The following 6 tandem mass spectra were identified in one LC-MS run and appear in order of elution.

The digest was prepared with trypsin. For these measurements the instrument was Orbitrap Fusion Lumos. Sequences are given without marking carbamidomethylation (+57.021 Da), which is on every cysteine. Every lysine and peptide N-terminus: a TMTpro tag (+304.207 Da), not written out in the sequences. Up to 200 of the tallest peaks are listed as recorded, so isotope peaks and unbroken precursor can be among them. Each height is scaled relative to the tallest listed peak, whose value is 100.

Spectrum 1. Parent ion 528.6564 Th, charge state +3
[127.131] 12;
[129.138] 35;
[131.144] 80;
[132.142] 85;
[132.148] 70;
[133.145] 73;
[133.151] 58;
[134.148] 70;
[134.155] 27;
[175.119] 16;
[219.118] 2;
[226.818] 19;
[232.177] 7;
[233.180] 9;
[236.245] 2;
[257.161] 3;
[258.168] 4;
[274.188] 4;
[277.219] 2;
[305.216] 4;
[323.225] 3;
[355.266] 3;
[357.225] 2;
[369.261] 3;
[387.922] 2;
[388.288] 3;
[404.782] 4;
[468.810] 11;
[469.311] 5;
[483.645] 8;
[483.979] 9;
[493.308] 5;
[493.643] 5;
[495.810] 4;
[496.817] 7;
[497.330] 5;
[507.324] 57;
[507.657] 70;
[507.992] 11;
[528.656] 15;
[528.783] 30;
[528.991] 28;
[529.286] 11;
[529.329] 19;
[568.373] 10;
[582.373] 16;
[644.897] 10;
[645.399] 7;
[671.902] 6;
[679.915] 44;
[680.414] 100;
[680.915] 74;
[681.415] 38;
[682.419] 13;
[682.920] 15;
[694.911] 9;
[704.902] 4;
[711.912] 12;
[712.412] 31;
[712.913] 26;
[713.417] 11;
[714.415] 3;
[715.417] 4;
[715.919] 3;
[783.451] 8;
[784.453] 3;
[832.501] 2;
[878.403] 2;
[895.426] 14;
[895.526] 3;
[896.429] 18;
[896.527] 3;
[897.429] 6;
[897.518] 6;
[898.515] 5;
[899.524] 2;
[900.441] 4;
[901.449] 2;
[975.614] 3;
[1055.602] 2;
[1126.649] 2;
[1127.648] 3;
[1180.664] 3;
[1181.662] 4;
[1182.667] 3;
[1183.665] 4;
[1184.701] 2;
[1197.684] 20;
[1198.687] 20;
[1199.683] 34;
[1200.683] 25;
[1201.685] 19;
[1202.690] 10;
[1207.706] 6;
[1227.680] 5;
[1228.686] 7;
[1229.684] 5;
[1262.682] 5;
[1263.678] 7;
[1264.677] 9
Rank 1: KAQLNM(+15.99)VR (90%)
Modifications: oxidation on M6
Elemental formula: C56[13C]14H124N16[15N]4O18S
Mass error: -0.0 ppm
Fragment ions:
- reporter ion, 127.131
- reporter ion, 129.138
- reporter ion, 131.144
- reporter ion, 132.142
- reporter ion, 132.148
- reporter ion, 133.145
- reporter ion, 133.151
- reporter ion, 134.148
- reporter ion, 134.155
- y1, 175.119
- y2-NH3, 257.161
- y2, 274.188
- whole tag, 305.216
- y3-CH4SO, 357.225
- b1^2, 369.261
- b2^2, 404.782
- b3^2, 468.810
- b3^2 13C, 469.311
- precursor-CH4SO^3, 507.324
- precursor-CH4SO^3 13C, 507.657
- precursor-CH4SO^3 13C2, 507.992
- precursor^3, 528.656
- precursor^3 13C, 528.991
- precursor^3 13C2, 529.329
- b5^2, 582.373
- y6-CH4SO, 712.412
- y6-CH4SO 13C, 713.417
- y6-CH4SO 13C2, 714.415
- y7-CH4SO, 783.451
- y7-CH4SO 13C, 784.453

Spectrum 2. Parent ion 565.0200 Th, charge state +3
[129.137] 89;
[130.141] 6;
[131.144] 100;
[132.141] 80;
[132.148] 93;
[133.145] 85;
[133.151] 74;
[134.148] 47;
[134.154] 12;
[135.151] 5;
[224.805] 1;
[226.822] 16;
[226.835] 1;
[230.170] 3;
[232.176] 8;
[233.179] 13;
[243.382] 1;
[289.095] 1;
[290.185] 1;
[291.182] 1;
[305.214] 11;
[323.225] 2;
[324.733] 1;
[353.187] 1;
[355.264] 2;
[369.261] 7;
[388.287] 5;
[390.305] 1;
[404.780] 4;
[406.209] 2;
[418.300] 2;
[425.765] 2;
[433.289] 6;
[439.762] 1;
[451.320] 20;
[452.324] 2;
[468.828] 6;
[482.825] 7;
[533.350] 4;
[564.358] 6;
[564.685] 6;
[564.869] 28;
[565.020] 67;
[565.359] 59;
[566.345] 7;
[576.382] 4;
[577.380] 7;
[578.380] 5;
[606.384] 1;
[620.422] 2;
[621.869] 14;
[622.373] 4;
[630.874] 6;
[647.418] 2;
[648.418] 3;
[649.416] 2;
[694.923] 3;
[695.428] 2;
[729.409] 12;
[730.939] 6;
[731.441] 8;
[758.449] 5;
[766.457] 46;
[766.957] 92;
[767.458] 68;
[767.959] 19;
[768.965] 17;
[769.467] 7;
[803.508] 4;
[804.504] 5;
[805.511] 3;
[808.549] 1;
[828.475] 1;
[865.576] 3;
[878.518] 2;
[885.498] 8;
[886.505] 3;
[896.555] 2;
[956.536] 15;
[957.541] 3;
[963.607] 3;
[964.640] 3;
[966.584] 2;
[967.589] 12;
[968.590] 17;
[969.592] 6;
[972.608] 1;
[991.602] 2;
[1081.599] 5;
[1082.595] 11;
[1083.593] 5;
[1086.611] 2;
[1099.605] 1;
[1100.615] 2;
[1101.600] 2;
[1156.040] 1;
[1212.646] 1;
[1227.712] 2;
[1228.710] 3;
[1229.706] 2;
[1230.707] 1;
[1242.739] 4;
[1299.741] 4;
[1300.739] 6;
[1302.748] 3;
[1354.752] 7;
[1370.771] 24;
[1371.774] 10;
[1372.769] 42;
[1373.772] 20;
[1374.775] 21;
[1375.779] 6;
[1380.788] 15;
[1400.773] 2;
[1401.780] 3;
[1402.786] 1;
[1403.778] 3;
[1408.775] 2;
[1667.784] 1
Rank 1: KAGVYDK (99%)
Modifications: only the fixed ones
Elemental formula: C59[13C]21H132N12[15N]6O20
Mass error: -0.6 ppm
Fragment ions:
- reporter ion, 129.137
- reporter ion, 130.141
- reporter ion, 131.144
- reporter ion, 132.141
- reporter ion, 132.148
- reporter ion, 133.145
- reporter ion, 133.151
- reporter ion, 134.148
- reporter ion, 134.154
- reporter ion, 135.151
- whole tag, 305.214
- b1^2, 369.261
- b2^2, 404.780
- b3^2, 433.289
- y1, 451.320
- y1 13C, 452.324
- b4^2, 482.825
- precursor^3, 565.020
- precursor^3 13C, 565.359
- b6^2, 621.869
- b6^2 13C, 622.373
- y3, 729.409
- b2, 808.549
- y4, 828.475
- b3, 865.576
- y5, 885.498
- y5 13C, 886.505
- y6, 956.536
- y6 13C, 957.541
- b4, 964.640
- b6, 1242.739

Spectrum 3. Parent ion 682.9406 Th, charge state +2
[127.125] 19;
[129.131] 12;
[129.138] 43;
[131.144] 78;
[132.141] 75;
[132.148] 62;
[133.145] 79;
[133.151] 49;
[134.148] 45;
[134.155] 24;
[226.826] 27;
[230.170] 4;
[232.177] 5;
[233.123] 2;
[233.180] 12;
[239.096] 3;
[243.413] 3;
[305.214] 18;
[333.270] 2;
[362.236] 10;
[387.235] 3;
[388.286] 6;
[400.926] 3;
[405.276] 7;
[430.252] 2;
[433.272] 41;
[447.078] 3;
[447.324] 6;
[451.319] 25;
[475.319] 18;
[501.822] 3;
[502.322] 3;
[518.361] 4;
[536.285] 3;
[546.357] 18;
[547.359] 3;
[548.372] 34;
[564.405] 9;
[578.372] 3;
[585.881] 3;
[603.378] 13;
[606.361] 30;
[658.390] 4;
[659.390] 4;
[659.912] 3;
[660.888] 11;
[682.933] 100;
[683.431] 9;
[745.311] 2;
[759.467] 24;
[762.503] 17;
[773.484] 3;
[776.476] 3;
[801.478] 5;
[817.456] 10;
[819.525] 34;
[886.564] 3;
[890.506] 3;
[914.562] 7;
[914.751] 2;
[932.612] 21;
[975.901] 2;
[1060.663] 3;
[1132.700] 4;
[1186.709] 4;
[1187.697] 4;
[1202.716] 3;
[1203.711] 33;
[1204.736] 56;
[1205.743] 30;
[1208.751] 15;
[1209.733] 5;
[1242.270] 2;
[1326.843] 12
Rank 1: QIGPTLK (98%)
Modifications: only the fixed ones
Elemental formula: C50[13C]14H111N11[15N]4O16
Mass error: -1.3 ppm
Fragment ions:
- reporter ion, 127.125
- reporter ion, 129.131
- reporter ion, 129.138
- reporter ion, 131.144
- reporter ion, 132.141
- reporter ion, 132.148
- reporter ion, 133.145
- reporter ion, 133.151
- reporter ion, 134.148
- reporter ion, 134.155
- whole tag, 305.214
- a1, 405.276
- b1, 433.272
- y1, 451.319
- a2, 518.361
- b2, 546.357
- b2 13C, 547.359
- y2, 564.405
- b3, 603.378
- y4, 762.503
- a5, 773.484
- b5, 801.478
- y5, 819.525
- a6, 886.564
- b6, 914.562
- y6, 932.612

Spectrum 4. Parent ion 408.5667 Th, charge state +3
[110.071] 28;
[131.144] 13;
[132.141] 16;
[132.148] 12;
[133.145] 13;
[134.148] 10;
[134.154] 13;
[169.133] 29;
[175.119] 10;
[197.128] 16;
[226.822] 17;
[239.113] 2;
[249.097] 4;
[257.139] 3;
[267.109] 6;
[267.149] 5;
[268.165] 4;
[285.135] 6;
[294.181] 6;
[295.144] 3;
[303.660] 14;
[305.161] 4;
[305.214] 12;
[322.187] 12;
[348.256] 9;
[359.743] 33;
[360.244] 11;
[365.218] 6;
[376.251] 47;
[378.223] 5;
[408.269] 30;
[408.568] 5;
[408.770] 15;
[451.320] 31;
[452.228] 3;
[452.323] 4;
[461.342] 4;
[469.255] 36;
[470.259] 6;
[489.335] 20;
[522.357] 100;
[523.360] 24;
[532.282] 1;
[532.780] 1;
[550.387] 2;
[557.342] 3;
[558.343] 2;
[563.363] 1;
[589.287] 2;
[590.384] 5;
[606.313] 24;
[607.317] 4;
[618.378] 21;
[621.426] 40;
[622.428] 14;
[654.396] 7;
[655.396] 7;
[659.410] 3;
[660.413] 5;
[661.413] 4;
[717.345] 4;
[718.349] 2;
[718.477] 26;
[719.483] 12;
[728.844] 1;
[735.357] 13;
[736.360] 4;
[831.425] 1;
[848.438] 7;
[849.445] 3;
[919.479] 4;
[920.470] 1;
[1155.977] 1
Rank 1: AIEHFFR (99%)
Modifications: only the fixed ones
Elemental formula: C52[13C]7H87N13[15N]2O13
Mass error: -0.1 ppm
Fragment ions:
- imm H, 110.071
- reporter ion, 131.144
- reporter ion, 132.141
- reporter ion, 132.148
- reporter ion, 133.145
- reporter ion, 134.148
- reporter ion, 134.154
- y1, 175.119
- internal EH-CO, 239.113
- internal EH-H2O, 249.097
- internal HF-CO, 257.139
- internal EH, 267.109
- internal HF, 285.135
- y4-NH3^2, 295.144
- y4^2, 303.660
- y2-NH3, 305.161
- whole tag, 305.214
- y2, 322.187
- a1, 348.256
- b1, 376.251
- b4^2, 378.223
- precursor^3, 408.568
- y3-NH3, 452.228
- a2, 461.342
- y3, 469.255
- y3 13C, 470.259
- b2, 489.335
- y4-NH3, 589.287
- a3, 590.384
- y4, 606.313
- y4 13C, 607.317
- b3, 618.378
- y5-H2O, 717.345
- y5-H2O 13C, 718.349
- y5, 735.357
- y5 13C, 736.360
- y6, 848.438
- y6 13C, 849.445

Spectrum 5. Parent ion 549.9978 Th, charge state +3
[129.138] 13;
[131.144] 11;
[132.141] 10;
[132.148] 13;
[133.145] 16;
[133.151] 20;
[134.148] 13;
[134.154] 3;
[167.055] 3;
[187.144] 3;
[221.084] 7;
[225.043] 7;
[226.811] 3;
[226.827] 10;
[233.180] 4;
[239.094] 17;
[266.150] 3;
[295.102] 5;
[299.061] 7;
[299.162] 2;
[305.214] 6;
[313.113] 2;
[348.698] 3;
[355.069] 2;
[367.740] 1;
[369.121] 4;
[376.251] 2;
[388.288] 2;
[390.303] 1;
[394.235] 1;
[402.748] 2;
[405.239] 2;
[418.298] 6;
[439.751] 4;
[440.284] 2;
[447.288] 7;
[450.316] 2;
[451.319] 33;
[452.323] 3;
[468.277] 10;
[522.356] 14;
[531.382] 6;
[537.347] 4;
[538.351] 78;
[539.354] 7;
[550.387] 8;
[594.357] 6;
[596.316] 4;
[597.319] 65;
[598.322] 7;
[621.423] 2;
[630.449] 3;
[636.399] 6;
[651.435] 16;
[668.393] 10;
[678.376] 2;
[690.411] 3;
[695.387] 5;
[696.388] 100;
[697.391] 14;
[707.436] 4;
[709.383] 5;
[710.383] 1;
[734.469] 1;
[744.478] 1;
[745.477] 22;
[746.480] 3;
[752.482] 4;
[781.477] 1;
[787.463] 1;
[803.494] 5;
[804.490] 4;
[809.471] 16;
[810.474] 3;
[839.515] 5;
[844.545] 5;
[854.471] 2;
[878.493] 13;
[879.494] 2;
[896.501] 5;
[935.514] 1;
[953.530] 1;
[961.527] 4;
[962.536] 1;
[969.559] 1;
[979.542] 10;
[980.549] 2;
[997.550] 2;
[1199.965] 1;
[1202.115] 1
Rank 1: YEVISTLSK (99%)
Modifications: only the fixed ones
Elemental formula: C63[13C]14H128N12[15N]4O22
Mass error: -1.5 ppm
Fragment ions:
- reporter ion, 129.138
- reporter ion, 131.144
- reporter ion, 132.141
- reporter ion, 132.148
- reporter ion, 133.145
- reporter ion, 133.151
- reporter ion, 134.148
- reporter ion, 134.154
- whole tag, 305.214
- y4-H2O^2, 367.740
- a1, 440.284
- y1, 451.319
- y1 13C, 452.323
- b1, 468.277
- y2, 538.351
- y2 13C, 539.354
- b2, 597.319
- b2 13C, 598.322
- y3, 651.435
- a3, 668.393
- b3-H2O, 678.376
- b3, 696.388
- b3 13C, 697.391
- y4-H2O, 734.469
- y4, 752.482
- a4, 781.477
- b4, 809.471
- b4 13C, 810.474
- y5, 839.515
- b5-H2O, 878.493
- b5-H2O 13C, 879.494
- b5, 896.501
- a6, 969.559
- b6-H2O, 979.542
- b6-H2O 13C, 980.549
- b6, 997.550

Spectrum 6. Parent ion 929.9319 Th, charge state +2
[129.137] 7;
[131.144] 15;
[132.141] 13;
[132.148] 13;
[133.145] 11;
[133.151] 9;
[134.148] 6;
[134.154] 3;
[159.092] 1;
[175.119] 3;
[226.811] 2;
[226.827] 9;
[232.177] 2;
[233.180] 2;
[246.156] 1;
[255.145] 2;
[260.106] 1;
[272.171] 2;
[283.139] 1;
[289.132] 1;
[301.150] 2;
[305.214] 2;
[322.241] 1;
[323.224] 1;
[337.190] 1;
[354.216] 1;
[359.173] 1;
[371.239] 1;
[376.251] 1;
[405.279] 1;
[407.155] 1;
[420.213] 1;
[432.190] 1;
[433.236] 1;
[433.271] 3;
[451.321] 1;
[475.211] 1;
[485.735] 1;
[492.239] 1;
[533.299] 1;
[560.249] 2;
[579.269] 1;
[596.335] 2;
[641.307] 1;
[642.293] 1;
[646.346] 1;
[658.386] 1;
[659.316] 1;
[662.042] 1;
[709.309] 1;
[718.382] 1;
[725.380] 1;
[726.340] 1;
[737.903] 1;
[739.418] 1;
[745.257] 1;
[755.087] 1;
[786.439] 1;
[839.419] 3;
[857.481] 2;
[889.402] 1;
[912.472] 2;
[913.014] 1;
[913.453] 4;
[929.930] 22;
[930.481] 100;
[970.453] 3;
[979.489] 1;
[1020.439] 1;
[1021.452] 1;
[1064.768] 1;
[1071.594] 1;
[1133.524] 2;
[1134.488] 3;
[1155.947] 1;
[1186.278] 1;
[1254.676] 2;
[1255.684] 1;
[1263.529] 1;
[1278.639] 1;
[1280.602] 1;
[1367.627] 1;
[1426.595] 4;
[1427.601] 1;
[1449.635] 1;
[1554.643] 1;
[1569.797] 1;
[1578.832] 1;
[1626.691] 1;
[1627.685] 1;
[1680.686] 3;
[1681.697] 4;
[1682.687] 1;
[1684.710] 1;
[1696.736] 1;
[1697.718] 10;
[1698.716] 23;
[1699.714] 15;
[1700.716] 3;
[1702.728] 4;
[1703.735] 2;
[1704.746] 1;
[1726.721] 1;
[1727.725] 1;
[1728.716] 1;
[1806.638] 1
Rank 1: QYENMYFSWMR (99%)
Modifications: only the fixed ones
Elemental formula: C79[13C]7H120N18[15N]2O22S2
Mass error: -0.6 ppm
Fragment ions:
- reporter ion, 129.137
- reporter ion, 131.144
- reporter ion, 132.141
- reporter ion, 132.148
- reporter ion, 133.145
- reporter ion, 133.151
- reporter ion, 134.148
- reporter ion, 134.154
- imm W, 159.092
- y1, 175.119
- y2-NH3, 289.132
- whole tag, 305.214
- a1, 405.279
- internal YEN, 407.155
- b1, 433.271
- y3-NH3, 475.211
- y3, 492.239
- y4, 579.269
- b2, 596.335
- y5-NH3, 709.309
- b3, 725.380
- y5, 726.340
- b4, 839.419
- y6, 889.402
- precursor^2, 929.930
- b5, 970.453
- y7, 1020.439
- b6, 1133.524
- y8, 1134.488
- y9, 1263.529
- b7, 1280.602
- b8, 1367.627
- y10, 1426.595
- y10 13C, 1427.601